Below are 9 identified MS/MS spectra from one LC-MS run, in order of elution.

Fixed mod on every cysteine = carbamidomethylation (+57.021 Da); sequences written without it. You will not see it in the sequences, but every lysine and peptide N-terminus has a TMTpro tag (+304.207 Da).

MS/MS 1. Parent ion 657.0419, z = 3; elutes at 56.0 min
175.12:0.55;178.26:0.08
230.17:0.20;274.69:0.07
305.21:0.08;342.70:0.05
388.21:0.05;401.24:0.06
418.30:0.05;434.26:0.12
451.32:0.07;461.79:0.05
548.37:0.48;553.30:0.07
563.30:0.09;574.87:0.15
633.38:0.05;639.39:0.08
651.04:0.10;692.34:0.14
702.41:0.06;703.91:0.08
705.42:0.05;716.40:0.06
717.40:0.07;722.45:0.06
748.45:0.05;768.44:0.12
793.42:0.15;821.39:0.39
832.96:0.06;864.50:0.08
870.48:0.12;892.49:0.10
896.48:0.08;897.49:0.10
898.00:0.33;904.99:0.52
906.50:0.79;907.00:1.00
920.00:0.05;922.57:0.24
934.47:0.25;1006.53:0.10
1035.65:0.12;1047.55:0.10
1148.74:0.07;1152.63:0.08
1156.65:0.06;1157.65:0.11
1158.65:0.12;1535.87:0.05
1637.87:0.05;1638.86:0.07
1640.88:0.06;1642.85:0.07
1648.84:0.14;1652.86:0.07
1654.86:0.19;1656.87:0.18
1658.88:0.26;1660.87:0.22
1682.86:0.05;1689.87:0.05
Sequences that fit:
* EEEELISLKDR	0.99
PTMs: only the fixed ones; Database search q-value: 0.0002; Taxon: Mus musculus; Residues whose order the peaks leave open: S7-L8, K9-D10
Explained peaks: 175.12 (y1+) | 821.39 (b4+) | 898.00 (b10++) | 934.47 (b5+) | 922.57 (y5+) | 574.87 (y7++) | 692.34 (b3+) | 1035.65 (y6+) | 768.44 (y10++) | 434.26 (b1+) | 1047.55 (b6+) | 651.04 (precursor-H2O+++) | 563.30 (b2+) | 639.39 (y8++) | 305.21 (whole tag) | 703.91 (y9++) | 1148.74 (y7+) | 722.45 (y3+) | 1535.87 (y10+) | 461.79 (y5++) | 748.45 (internal SLKD) | 705.42 (y3-NH3+)

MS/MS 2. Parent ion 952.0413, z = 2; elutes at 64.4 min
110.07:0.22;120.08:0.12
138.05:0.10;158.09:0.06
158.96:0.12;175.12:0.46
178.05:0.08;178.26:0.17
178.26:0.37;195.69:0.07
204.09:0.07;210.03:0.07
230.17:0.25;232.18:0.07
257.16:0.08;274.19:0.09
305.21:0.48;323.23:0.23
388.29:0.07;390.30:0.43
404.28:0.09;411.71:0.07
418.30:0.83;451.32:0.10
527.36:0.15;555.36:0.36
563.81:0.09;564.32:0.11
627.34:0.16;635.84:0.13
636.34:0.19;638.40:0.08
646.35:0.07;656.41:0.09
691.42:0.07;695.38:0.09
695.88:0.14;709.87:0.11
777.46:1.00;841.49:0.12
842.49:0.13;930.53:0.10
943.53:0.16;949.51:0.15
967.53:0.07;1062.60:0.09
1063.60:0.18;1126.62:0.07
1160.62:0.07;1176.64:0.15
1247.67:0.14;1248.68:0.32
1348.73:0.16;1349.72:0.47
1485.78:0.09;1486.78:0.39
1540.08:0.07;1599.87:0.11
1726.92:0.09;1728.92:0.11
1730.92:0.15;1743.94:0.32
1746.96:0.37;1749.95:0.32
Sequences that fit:
* LHTANLGDSGFLVVR	0.99
PTMs: only the fixed ones; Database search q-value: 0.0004; Taxon: Mus musculus; Residues whose order the peaks leave open: G7-D8, S9-G10, F11-V13
Explained peaks: 777.46 (y7+) | 418.30 (b1+) | 305.21 (whole tag) | 175.12 (y1+) | 390.30 (a1+) | 555.36 (b2+) | 110.07 (Imm-H) | 636.34 (b10++ M+1) | 1348.73 (y13+) | 943.53 (precursor-NH3++) | 949.51 (y9+) | 1176.64 (y11+) | 527.36 (a2+) | 1247.67 (y12+) | 635.84 (b10++) | 842.49 (b5+ M+1) | 841.49 (b5+) | 120.08 (Imm-F) | 564.32 (b8++ M+1) | 1062.60 (y10+) | 563.81 (b8++) | 656.41 (b3+) | 1485.78 (y14+) | 274.19 (y2+) | 638.40 (b3-H2O+) | 257.16 (y2-NH3+) | 1126.62 (b8+) | 158.09 (y1-NH3+)

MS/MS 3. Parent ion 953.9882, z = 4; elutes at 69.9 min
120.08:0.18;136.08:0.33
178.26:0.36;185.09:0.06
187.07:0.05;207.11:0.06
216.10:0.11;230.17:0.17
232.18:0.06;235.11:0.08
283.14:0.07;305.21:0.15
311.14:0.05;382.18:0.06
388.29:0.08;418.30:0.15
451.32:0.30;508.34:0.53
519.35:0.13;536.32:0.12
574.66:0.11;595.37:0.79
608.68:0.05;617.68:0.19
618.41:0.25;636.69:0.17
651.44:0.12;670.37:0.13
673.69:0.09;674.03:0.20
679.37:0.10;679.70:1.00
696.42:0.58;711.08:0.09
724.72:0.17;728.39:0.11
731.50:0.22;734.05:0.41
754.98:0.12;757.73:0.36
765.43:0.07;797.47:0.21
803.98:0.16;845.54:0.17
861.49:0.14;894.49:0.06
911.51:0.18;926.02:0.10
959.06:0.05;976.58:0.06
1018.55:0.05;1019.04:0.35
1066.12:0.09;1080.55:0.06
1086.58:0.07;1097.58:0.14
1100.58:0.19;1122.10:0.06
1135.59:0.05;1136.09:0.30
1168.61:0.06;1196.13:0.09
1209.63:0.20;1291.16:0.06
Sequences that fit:
* LTVLNMM(ox)KDDEGEYAFYAGENTTSGK	0.90
* LTVLNM(ox)MKDDEGEYAFYAGENTTSGK	0.05
Same sequence; the site is what is uncertain.
PTMs: oxidation on M7; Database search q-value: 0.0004; Taxon: Mus musculus; Residues whose order the peaks leave open: M7-Y17, G19-E20
Explained peaks for the leading candidate: 595.37 (y3+) | 696.42 (y4+) | 508.34 (y2+) | 136.08 (Imm-Y) | 451.32 (y1+) | 618.41 (b3+) | 731.50 (b4+) | 797.47 (y5+) | 911.51 (y6+) | 120.08 (Imm-F) | 845.54 (b5+) | 418.30 (b1+) | 305.21 (whole tag) | 1097.58 (y8+) | 519.35 (b2+) | 1168.61 (y9+) | 894.49 (y6-NH3+) | 976.58 (b6+) | 1080.55 (y8-NH3+) | 382.18 (internal YAF)

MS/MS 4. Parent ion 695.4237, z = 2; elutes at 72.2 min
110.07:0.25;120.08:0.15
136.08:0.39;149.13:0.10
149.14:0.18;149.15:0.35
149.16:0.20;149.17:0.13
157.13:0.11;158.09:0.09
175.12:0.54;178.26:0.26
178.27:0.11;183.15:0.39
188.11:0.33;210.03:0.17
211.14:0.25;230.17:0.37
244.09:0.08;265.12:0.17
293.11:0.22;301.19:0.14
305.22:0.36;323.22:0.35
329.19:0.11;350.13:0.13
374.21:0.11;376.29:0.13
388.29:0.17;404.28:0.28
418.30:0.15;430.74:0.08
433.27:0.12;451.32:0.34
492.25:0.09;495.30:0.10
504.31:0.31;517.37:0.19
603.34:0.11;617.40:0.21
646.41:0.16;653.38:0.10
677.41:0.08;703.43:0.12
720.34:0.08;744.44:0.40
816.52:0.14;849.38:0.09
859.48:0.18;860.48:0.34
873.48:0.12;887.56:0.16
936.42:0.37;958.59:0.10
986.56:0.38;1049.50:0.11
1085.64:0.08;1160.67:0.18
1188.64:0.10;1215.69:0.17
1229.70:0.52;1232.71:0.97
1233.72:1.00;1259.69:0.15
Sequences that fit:
* VLEGLAASGLR	0.99
PTMs: only the fixed ones; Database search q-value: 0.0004; Taxon: Mus musculus; Residues whose order the peaks leave open: S8-L10
Explained peaks: 175.12 (y1+) | 744.44 (y8+) | 986.56 (y10+) | 305.22 (whole tag) | 404.28 (b1+) | 517.37 (b2+) | 887.56 (b6+) | 646.41 (b3+) | 816.52 (b5+) | 376.29 (a1+) | 873.48 (y9+) | 703.43 (b4+) | 958.59 (b7+) | 158.09 (y1-NH3+)

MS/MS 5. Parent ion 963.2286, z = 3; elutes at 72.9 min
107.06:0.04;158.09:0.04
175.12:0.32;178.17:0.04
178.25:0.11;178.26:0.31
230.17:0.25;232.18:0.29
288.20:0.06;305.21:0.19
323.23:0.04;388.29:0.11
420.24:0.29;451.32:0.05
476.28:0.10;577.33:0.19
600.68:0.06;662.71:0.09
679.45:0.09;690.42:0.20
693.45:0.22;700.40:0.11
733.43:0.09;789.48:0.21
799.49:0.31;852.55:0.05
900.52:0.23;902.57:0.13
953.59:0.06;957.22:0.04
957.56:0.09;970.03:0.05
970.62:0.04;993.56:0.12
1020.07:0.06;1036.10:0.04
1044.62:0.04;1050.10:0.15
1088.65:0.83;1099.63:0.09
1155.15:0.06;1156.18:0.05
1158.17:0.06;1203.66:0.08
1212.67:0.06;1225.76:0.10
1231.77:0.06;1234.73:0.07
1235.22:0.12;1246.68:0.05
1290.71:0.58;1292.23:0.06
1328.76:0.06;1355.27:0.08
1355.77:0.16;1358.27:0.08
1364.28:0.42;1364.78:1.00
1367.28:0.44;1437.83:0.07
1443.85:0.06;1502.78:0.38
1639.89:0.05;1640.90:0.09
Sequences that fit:
* DKTKPDSDWIVITSTLR	0.99
PTMs: only the fixed ones; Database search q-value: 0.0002; Taxon: Mus musculus; Residues whose order the peaks leave open: P5-D6, S14-T15
Explained peaks: 1088.65 (y9+) | 1290.71 (y11+) | 1502.78 (y13+) | 175.12 (y1+) | 799.49 (b6++) | 420.24 (b1+) | 900.52 (b8++) | 693.45 (b4++) | 789.48 (y7+) | 690.42 (y6+) | 577.33 (y5+) | 305.21 (whole tag) | 1050.10 (b10++) | 902.57 (y8+) | 993.56 (b9++) | 1235.22 (y16++ M+1) | 476.28 (y4+) | 957.56 (precursor-NH3+++) | 1099.63 (b11++) | 1203.66 (y10+) | 1234.73 (y16++) | 288.20 (y2+) | 953.59 (b3+) | 1292.23 (b15-NH3++) | 852.55 (b2+) | 1156.18 (b12++) | 158.09 (y1-NH3+) | 957.22 (precursor-H2O+++)

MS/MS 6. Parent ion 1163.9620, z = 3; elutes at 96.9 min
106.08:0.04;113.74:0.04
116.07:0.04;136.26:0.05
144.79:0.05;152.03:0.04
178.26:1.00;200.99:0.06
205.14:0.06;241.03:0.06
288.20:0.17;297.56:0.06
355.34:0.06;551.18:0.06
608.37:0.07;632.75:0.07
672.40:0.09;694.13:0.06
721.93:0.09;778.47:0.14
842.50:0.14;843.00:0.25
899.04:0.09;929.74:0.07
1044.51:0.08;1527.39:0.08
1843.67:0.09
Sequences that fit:
* LSYKDQVLQLVYENGSPCPSLSDLR	0.90
PTMs: only the fixed ones; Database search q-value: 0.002; Taxon: Mus musculus; Residues whose order the peaks leave open: L1-D5, V11-S16, P17-D23, L24-R25
Explained peaks: 843.00 (b9++ M+1) | 288.20 (y2+) | 842.50 (b9++) | 778.47 (b8++) | 899.04 (b10++) | 721.93 (b7++) | 672.40 (b6++) | 1044.51 (y9+) | 608.37 (b5++)

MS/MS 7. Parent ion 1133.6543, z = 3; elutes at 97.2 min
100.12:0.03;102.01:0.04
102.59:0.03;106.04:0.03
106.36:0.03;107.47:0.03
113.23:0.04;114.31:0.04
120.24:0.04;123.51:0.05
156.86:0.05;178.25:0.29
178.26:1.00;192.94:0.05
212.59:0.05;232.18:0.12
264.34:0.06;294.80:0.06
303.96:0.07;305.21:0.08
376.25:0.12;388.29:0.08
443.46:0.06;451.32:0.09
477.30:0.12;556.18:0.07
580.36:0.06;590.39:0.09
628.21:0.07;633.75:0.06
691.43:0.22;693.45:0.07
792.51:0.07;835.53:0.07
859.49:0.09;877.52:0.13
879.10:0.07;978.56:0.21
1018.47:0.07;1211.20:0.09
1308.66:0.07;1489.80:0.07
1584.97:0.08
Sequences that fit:
* ATLTWTPPLEDGGSPIKAYVLEK	0.90
PTMs: only the fixed ones; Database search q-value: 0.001; Taxon: Mus musculus; Residues whose order the peaks leave open: P7-Y19
Explained peaks: 691.43 (b4+) | 978.56 (b6+) | 877.52 (b5+) | 376.25 (b1+) | 477.30 (b2+) | 859.49 (b5-H2O+) | 1211.20 (y17++) | 590.39 (b3+) | 451.32 (y1+) | 305.21 (whole tag) | 792.51 (y4+) | 693.45 (y3+) | 580.36 (y2+)

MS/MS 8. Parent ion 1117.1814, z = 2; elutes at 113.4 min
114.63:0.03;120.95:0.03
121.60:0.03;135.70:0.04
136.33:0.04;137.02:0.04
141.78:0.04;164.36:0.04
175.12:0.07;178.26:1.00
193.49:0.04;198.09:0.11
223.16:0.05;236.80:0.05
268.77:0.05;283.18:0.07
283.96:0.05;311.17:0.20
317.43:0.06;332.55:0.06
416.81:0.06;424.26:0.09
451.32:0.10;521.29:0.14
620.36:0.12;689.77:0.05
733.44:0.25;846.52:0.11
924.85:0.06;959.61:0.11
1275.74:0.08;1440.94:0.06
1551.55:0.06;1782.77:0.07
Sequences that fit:
* TDVLILPEAVQWIK	0.90
PTMs: only the fixed ones; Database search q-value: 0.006; Taxon: Mus musculus; Residues whose order the peaks leave open: T1-D2, P7-I13
Explained peaks: 733.44 (b4+) | 521.29 (b2+) | 620.36 (b3+) | 846.52 (b5+) | 959.61 (b6+) | 451.32 (y1+)

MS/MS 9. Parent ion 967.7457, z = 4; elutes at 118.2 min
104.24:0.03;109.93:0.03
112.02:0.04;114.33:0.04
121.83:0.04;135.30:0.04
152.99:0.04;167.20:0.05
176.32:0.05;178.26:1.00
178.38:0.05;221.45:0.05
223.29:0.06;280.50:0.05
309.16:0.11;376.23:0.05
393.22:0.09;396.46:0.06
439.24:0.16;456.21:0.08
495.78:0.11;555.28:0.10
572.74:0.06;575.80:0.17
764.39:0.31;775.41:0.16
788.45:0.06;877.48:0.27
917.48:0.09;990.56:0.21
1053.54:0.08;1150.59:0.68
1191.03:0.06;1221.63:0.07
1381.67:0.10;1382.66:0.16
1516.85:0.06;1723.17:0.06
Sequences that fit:
* CLGELICTLNAANVPAGTEVVCAPPTAYIDFAR	0.90
PTMs: only the fixed ones; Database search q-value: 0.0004; Taxon: Mus musculus; Residues whose order the peaks leave open: C1-E4, T8-V21, P25-D30, F31-R33
Explained peaks: 1150.59 (b7+) | 764.39 (b4+) | 877.48 (b5+) | 990.56 (b6+) | 575.80 (y10++) | 1382.66 (y12+ M+1) | 1381.67 (y12+) | 555.28 (internal PAGTEV) | 393.22 (y3+) | 1053.54 (y9+) | 456.21 (internal PAGTE) | 1221.63 (y11+)

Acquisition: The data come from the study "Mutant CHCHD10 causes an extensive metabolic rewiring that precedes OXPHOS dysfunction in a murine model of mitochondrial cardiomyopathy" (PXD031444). Species sampled: Mus musculus. The sample: material: heart. Digest: trypsin. How were the spectra acquired? On Orbitrap Fusion Lumos, using HCD.